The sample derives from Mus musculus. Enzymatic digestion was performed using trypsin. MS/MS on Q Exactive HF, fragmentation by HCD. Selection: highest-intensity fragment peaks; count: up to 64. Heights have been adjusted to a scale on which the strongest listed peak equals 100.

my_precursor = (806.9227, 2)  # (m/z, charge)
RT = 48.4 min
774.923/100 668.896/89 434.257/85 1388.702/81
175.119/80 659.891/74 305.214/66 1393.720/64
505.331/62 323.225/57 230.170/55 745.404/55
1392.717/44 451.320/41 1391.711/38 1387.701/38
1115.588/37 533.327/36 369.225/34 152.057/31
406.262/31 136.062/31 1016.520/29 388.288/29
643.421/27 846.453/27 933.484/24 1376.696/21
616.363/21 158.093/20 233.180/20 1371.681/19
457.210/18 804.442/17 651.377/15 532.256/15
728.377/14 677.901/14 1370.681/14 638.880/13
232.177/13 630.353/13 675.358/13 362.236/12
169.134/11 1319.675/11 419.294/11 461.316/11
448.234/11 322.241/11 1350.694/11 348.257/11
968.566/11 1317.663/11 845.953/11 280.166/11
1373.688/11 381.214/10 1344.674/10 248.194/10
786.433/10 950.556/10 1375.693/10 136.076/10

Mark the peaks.
y1-NH3 158.093
y1 175.119
whole tag 305.214
a1 406.262
b1 434.257
y3 448.234
a2 505.331
y4-NH3 532.256
b2 533.327
b3-CH4SO 616.363
y6-NH3 728.377
y6 745.404
prec-CH4SO++ 774.923
b5-CH4SO 804.442
y7 846.453
y8 933.484
y9-CH4SO 1016.520
y10-CH4SO 1115.588

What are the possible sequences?
[TMTpro]-EVM[Oxidation]STPVTC[Carbamidomethyl]LR (99%)